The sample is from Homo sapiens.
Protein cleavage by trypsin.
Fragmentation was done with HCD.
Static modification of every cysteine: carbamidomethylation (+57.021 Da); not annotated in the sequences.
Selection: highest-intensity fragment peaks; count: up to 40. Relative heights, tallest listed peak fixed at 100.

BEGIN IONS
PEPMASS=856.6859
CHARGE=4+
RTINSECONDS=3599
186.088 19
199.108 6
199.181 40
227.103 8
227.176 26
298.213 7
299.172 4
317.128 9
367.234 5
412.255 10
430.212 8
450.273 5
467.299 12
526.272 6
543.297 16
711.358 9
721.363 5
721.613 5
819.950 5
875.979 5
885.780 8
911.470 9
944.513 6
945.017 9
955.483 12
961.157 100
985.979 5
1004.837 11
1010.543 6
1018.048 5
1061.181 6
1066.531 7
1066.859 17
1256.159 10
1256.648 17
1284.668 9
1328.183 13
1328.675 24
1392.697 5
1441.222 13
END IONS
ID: LIANMPESGPSYEFHLTRQEIVSLFNAFGR (90%)
Mods: none
Calculated mass: 3422.7081 Da
Precursor error: +1.9 ppm
Protein match: ERO1-like protein alpha (ERO1A, Q96HE7)
Precursor neutral mass: 3422.714 Da
Order not shown by the fragments: P10-E13, L16-I21, S23-L24, F25-R30
Marked peaks: 961.157 (y25 3+); 199.181 (a2); 227.176 (b2); 1328.675 (y23 2+ iso1); 186.088 (AN internal); 1066.859 (y28 3+ iso1); 543.297 (b5); 1441.222 (y25 2+); 1328.183 (y23 2+); 1004.837 (y26 3+); 412.255 (b4); 1256.159 (y21 2+); 945.017 (y16 2+ iso1); 317.128 (ANM internal); 711.358 (y6); 1284.668 (y22 2+); 911.470 (y8); 430.212 (IANM internal); 227.103 (PE internal); 885.780 (y23 3+); 298.213 (b3); 1066.531 (y28 3+); 944.513 (y16 2+); 1010.543 (y9); 526.272 (b5-NH3); 199.108 (PE-CO internal); 1018.048 (y17 2+); 1392.697 (y24 2+); 875.979 (y15 2+); 299.172 (IAN internal)